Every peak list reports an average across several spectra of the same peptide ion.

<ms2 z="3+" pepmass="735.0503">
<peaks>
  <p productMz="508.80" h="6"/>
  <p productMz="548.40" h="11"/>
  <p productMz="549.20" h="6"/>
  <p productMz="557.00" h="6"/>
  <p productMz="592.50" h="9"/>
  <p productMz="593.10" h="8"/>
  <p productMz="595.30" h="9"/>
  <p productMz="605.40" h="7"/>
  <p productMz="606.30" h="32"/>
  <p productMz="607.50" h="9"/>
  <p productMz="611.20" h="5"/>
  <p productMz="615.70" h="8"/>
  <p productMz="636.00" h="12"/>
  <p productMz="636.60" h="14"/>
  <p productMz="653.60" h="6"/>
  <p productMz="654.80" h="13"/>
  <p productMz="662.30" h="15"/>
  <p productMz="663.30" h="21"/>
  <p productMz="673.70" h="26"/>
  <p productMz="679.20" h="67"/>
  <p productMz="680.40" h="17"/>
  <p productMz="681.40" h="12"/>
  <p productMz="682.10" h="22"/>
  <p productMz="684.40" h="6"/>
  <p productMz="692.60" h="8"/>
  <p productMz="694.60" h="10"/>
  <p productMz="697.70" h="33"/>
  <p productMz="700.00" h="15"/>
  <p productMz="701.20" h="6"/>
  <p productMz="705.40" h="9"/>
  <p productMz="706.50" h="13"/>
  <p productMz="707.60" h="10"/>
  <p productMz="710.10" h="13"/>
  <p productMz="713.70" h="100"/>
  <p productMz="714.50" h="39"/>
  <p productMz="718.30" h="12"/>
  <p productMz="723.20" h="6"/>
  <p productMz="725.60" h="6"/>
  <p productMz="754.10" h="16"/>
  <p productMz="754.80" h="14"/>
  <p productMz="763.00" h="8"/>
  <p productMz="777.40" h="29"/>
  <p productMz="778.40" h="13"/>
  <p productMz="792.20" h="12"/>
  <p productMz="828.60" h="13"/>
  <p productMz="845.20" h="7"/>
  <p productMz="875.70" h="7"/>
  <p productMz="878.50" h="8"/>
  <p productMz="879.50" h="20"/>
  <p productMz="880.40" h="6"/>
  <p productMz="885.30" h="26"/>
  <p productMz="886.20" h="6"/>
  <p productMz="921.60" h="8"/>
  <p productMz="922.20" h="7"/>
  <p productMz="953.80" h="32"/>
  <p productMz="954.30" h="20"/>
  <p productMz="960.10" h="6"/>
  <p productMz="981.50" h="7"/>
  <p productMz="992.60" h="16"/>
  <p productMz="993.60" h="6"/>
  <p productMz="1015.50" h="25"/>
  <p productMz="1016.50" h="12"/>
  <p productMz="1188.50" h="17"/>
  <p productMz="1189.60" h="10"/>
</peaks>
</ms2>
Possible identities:
1. IAIHLNDTHPVLSIPEM(ox)MR (prob. 0.50)
2. IAIHLNDTHPVLSIPEMM(ox)R (prob. 0.45)
The doubt is over which residue is modified.
Protein: Glycogen phosphorylase (glgP, P0AC86) | Location: 315-333 | Protein's organism: Escherichia coli
Labelled peaks for the leading candidate: b5 548.40 | b10(2+) 557.00 | y10(2+) 595.30 | b11(2+) 606.30 | b6 662.30 | y11(2+) or b12(2+) 663.30 | y5 679.20 | y18(3+) or b13-H2O(2+) 697.70 | b13(2+) 706.50 | y12(2+) 713.70 | b14-H2O(2+) 754.10 | b7 777.40 | b7 iso1 778.40 | y6 792.20 | y14(2+) 828.60 | b8 878.50 | y7 879.50 | y7 iso1 880.40 | y15(2+) 885.30 | y16(2+) 953.80 | y8 992.60 | y8 iso1 993.60 | b9 1015.50 | b9 iso1 1016.50 | y10 1188.50 | y10 iso1 1189.60

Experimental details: Sample source (organism): Escherichia coli. Ions fragmented via CID. Low-resolution MS/MS; allow 0.5 m/z on fragment masses.